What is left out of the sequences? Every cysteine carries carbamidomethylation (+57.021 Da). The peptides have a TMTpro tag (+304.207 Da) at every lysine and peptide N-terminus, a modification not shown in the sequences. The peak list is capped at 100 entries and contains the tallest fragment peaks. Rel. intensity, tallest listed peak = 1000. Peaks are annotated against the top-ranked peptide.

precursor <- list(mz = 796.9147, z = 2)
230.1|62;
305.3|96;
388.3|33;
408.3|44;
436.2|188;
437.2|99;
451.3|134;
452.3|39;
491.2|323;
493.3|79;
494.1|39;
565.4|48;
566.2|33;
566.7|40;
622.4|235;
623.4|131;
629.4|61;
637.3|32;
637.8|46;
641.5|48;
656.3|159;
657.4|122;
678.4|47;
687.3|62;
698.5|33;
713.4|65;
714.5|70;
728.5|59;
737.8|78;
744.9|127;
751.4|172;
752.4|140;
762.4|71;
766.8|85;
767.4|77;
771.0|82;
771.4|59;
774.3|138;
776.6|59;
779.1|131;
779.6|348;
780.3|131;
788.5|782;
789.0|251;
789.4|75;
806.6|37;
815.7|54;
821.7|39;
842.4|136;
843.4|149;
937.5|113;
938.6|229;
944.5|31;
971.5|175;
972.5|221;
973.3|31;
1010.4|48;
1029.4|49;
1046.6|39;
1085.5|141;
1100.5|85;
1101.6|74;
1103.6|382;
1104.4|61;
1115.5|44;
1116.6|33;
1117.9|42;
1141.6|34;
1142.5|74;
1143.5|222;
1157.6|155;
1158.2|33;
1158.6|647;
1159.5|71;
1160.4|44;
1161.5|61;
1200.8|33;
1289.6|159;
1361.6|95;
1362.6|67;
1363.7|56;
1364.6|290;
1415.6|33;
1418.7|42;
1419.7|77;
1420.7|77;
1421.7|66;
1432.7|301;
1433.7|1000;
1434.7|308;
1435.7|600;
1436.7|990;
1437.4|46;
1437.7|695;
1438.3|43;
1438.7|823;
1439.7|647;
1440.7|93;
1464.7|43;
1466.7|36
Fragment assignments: 451.3 [y1]; 565.4 [y2]; 622.4 [y3]; 751.4 [y4]; 937.5 [y6]; 1100.5 [y7]; 1157.6 [y8]; 436.2 [b1]; 493.3 [b2]; 656.3 [b3]; 713.4 [b4]; 842.4 [b5]; 971.5 [b6]; 1142.5 [b8]; 1010.4 [b7-H2O]; 408.3 [a1]; 452.3 [y1 isotope]; 1101.6 [y7 isotope]
Possible peptides:
  MGYGEEGNK	strong
PTMs: only the fixed ones
Error: -0.8 ppm
Intensity explained: 13%
Cleavages seen: 8 of 8
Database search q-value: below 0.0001
Organism: Streptomyces formicae
Residues whose order the peaks leave open: none

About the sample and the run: Sample organism: Streptomyces formicae. Conditions of this sample: material: whole-cell biomass; medium: SFM agar; time: 5 days growth. The peptides come from proteins digested with trypsin. Note that the data were acquired on Orbitrap Eclipse with CID fragmentation. Fragment masses are of low resolution, good to about 0.5 m/z.